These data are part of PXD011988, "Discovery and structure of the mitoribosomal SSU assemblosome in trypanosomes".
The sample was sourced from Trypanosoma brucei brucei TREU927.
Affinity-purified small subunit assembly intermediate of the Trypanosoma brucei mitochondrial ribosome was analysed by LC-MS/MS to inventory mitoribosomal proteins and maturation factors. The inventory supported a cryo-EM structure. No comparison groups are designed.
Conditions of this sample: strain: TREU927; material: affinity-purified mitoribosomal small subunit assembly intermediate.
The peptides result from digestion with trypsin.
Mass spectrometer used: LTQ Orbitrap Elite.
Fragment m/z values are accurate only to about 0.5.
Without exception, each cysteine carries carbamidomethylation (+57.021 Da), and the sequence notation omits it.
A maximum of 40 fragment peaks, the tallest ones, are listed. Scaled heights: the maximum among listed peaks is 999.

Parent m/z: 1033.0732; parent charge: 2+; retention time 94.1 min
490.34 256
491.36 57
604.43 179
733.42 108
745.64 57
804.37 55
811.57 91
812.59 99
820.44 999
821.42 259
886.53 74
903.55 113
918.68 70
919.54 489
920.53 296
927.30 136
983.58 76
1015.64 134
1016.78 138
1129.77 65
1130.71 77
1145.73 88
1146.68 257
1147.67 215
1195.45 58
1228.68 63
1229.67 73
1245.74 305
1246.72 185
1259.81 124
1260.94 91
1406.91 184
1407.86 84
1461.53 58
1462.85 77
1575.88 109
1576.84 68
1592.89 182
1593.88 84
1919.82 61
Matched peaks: y4+ 490.34 | y5+ +N 604.43 | y6+ +E 733.42 | y7+ +S 820.44 | y8+ +V 919.54 | y10+ +LI 1145.73 | y11+ +N 1259.81 | y12+ +F 1406.91 | y14+ +GE 1592.89 | y16++ +LF 927.30 | y17++ +L 983.58 | b8+ 920.53 | b10+ +LI 1146.68 | b11+ +V 1245.74 | b14+ +SEN 1575.88 | b8-NH3+ 903.55 | b9-H2O+ 1015.64 | b10-NH3+ 1129.77 | b11-NH3+ 1228.68 | y4+ isotope 491.36 | y7+ isotope 821.42 | b10+ isotope 1147.67 | b11+ isotope 1246.72 | y11+ isotope 1260.94 | y12+ isotope 1407.86 | b14+ isotope 1576.84 | y14+ isotope 1593.88
Peptide candidates:
1. VLLFGEFNLIVSENPFVK (prob. 99%)
PTMs: none; Formula: C100H153N21O26; Error: +1.1 ppm; Backbone bonds with an ion: 11 of 17; Residues the ladder does not order: L3-F4, G5-E6, P15-K18